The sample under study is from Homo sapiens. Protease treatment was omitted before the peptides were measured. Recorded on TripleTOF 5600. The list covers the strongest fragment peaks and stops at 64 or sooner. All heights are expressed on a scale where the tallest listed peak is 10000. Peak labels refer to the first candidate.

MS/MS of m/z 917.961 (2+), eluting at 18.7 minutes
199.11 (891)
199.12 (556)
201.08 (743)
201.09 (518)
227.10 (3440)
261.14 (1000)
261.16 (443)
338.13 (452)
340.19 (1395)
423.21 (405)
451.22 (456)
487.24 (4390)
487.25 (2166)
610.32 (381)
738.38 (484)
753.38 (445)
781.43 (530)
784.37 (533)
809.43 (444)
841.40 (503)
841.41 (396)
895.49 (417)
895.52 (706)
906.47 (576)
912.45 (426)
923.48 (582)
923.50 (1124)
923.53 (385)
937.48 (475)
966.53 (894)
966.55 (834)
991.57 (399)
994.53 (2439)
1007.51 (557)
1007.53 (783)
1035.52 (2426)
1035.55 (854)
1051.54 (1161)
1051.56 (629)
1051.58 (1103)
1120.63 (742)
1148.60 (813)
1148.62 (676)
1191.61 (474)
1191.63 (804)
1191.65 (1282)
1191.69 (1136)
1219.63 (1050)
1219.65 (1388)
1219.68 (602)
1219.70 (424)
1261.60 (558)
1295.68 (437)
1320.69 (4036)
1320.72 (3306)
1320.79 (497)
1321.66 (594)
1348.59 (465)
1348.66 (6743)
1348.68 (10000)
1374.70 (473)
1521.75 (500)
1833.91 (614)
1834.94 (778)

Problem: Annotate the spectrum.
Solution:
mz,ion
261.14,y2 +LE
487.24,y4 +PE
784.37,y7 +PAE
841.40,y8 +G
912.45,y9 +A
1295.68,y13
1521.75,y15 +PE
201.08,b2 +AE
753.38,b7
923.50,b9 +GL
994.53,b10 +A
1051.56,b11 +G
1148.60,b12 +P
1219.65,b13 +A
610.32,b13^2
1348.68,b14 +E
1007.51,y10-18
906.47,b9-17
966.53,a10
1191.65,a13
1320.69,a14
340.19,internal ELP

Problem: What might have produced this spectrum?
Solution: AELPEGRGLAGPAEPELE - 0.99

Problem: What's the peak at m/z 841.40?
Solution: m/z 841.40 is y8: the last 8 residues (GPAEPELE), charge 1+.